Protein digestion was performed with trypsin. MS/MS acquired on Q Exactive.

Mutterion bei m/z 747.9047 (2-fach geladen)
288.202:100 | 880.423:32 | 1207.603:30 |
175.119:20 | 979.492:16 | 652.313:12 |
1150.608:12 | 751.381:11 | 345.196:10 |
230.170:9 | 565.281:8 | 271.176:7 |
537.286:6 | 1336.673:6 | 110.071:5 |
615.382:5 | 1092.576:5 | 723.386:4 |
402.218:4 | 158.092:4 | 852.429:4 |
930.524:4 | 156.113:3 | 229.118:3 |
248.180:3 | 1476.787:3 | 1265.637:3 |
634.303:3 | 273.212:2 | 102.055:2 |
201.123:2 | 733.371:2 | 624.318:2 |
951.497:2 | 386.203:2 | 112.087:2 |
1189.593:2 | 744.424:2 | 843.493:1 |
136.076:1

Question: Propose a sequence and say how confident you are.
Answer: (+229.16)-DGYSVEVIDLR
Confidence in the match: firm

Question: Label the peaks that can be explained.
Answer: E immonium = 102.055, R-NH3 immonium = 112.087, Y immonium = 136.076, y1-NH3+ = 158.092, y1+ = 175.119, internal VE-CO = 201.123, internal VE = 229.118, intact tag = 230.170, y2-NH3+ = 271.176, y2+ = 288.202, b1+ = 345.196, y3-NH3+ = 386.203, b2+ = 402.218, a3+ = 537.286, b3+ = 565.281, y5+ = 615.382, a4+ = 624.318, b4-H2O+ = 634.303, b4+ = 652.313, a5+ = 723.386, b5-H2O+ = 733.371, y6+ = 744.424, b5+ = 751.381, y7+ = 843.493, a6+ = 852.429, b6+ = 880.423, y8+ = 930.524, a7+ = 951.497, b7+ = 979.492, b8+ = 1092.576, y10+ = 1150.608, b9-H2O+ = 1189.593, b9+ = 1207.603